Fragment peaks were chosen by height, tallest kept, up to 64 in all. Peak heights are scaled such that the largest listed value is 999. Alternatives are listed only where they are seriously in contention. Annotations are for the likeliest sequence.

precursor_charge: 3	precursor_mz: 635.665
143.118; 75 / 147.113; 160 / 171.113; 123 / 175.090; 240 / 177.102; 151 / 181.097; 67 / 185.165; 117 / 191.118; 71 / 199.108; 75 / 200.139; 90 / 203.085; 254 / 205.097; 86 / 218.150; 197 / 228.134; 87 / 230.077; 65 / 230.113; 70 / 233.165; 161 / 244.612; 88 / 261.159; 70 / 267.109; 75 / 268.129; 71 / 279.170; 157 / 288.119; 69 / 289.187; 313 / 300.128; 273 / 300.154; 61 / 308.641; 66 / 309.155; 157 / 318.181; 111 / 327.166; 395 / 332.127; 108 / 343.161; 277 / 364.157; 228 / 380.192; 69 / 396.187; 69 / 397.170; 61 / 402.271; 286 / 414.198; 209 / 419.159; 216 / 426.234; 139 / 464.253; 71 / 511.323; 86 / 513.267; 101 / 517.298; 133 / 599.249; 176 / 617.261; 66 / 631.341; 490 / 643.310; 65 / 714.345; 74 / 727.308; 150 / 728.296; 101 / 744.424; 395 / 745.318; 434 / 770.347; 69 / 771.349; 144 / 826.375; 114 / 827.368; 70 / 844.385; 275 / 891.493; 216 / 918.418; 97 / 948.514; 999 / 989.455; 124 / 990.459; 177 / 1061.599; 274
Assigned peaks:
143.12	internal LG-CO
147.11	y1
171.11	internal LG
175.09	a2
177.10	internal GF-CO
181.10	internal PT-H2O
199.11	internal PT
200.14	y2-H2O
203.09	b2
205.10	internal GF
218.15	y2
228.13	internal QV
230.08	internal ND
230.11	internal TQ
233.17	internal FL-CO
261.16	internal FL
288.12	internal AES
289.19	y3
300.15	internal DLA
309.16	internal PTQ-H2O
318.18	internal LGF
327.17	internal PTQ
332.13	b3
343.16	internal LND
402.27	y4
414.20	internal SPTQ
419.16	b4
426.23	internal PTQV
517.30	y5
599.25	b6-H2O
617.26	b6
631.34	y6
727.31	b7-H2O
728.30	b7-NH3
744.42	y7
745.32	b7
826.38	b8-H2O
827.37	b8-NH3
844.39	b8
891.49	y8
948.51	y9
1061.60	y10
Peptide: MAESPTQVLGFLNDLAAK - 99%
Formula: C84H137N21O27S; Calculated mass: 1903.9713 Da; Share of listed intensity explained: 78%; Cleavages seen: 15 of 17; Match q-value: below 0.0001; Species: Aliivibrio salmonicida; Observed mass: 1903.973 Da; Order not fixed by the main ion series: M1-A2, P5-T6

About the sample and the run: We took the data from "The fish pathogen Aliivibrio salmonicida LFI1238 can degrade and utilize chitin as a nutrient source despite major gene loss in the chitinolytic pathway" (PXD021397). Taxonomy: Aliivibrio salmonicida LFI1238. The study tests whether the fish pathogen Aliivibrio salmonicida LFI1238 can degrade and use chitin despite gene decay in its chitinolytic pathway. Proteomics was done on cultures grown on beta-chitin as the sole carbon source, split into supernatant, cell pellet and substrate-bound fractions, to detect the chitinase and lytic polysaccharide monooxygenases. The sample: strain: LFI1238; medium: minimal medium with 1% beta-chitin as sole carbon source; time: mid-exponential phase. enzyme=trypsin. The instrument was Q Exactive, and the fragmentation method was HCD.